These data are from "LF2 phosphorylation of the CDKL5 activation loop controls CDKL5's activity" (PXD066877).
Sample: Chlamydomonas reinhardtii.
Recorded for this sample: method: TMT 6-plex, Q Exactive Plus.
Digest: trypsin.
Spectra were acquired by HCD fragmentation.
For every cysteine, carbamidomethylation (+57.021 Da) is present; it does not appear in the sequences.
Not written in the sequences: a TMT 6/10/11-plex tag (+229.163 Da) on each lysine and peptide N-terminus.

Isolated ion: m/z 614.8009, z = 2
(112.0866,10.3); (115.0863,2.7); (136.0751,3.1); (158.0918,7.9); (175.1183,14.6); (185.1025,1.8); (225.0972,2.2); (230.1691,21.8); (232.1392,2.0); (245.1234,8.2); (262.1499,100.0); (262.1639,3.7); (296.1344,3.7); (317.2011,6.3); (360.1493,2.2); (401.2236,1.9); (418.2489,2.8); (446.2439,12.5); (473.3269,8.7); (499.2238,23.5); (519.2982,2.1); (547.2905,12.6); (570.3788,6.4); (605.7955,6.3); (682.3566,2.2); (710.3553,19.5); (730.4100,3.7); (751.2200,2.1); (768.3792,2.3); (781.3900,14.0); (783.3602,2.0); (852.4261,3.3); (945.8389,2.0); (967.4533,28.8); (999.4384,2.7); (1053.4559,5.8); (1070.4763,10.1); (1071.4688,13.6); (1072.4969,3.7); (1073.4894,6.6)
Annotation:
y1 175.1183
y2 262.1499
y7 783.3602
b1 317.2011
b2 446.2439
b3 547.2905
b4 710.3553
b5 781.3900
b6 852.4261
b7 967.4533
y1-17 158.0918
y2-17 245.1234
y3-17 360.1493
a2 418.2489
a3 519.2982
a4 682.3566
p-18^2 605.7955
Imm-R-17 112.0866
Imm-Y 136.0751
intact tag 230.1691
Sequence: SETYAADSR
Probability: 90%
Competing matches: none found
Molecular formula: C48[13C]4H82N13[15N]O20; Calculated monoisotopic mass: 1227.5934 Da; Explained intensity: 72%; Source protein: Poly A polymerase head domain-containing protein (CHLRE_17g726100v5, A0A2K3CQM2); Location: 226-234; Order not shown by the fragments: none